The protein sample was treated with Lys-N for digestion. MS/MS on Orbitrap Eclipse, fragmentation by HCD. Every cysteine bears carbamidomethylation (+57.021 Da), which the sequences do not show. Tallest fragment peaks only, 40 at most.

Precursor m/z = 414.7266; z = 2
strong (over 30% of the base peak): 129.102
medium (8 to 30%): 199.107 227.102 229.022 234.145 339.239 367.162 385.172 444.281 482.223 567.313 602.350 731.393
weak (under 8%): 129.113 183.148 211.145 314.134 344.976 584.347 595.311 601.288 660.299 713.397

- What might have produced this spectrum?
  PESAPLKS, 99%

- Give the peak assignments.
  - 183.148: internal PL-CO
- 199.107: a2
- 211.145: internal PL
- 227.102: b2
- 234.145: y2
- 314.134: b3
- 339.239: internal PLK
- 367.162: b4-H2O
- 385.172: b4
- 444.281: y4
- 482.223: b5
- 567.313: a6
- 595.311: b6
- 602.350: y6
- 731.393: y7